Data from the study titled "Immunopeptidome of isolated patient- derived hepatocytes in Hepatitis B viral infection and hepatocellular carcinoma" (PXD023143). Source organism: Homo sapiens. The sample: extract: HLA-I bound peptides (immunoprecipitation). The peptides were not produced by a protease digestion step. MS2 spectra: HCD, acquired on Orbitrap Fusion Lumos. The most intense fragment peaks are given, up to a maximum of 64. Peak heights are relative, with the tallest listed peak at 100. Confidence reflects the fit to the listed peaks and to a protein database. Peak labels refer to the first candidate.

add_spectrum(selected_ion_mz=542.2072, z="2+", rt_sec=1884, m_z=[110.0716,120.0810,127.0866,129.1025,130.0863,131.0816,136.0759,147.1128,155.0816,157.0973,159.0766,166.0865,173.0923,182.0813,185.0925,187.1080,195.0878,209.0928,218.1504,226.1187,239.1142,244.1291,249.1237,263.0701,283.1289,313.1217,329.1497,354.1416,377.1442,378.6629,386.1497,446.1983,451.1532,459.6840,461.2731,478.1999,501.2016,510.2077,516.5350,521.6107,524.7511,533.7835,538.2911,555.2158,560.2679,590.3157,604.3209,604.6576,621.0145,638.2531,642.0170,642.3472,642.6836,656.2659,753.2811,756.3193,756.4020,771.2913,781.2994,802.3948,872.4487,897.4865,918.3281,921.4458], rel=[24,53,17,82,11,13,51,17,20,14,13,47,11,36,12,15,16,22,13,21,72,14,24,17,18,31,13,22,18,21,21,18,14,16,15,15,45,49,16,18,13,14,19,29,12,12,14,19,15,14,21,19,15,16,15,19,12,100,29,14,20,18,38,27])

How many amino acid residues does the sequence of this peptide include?
Residue count: 9.

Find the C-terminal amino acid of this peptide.
That is phenylalanine (F).

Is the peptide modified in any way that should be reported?
Yes, namely oxidation on M8.

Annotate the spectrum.
imm(H) at 110.0716, imm(F) at 120.0810, y1 at 166.0865, b2 at 239.1142, y2-64 at 249.1237, y2 at 313.1217, b3 at 354.1416, b7-18^2 at 377.1442, b7^2 at 386.1497, b8-17^2 at 451.1532, p-64^2 at 510.2077, b5 at 555.2158, b6-18 at 638.2531, b6 at 656.2659, b7-18 at 753.2811, b7 at 771.2913, y7-64 at 781.2994, b8 at 918.3281

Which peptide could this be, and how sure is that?
THDSNTDM(ox)F
Match probability: 0.99
Alternative assignments: n/a

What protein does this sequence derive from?
E3 ubiquitin-protein ligase pellino homolog 1 (PELI1, Q96FA3), residues 92 to 100.

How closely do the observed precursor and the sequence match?
Theoretical m/z = 542.2060, thus error = +2.2 ppm.

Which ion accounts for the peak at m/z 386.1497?
The ion b7^2 gives the peak at m/z 386.1497; it corresponds to the first 7 residues (THDSNTD), charge 2+.

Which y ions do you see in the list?
y1 and y2.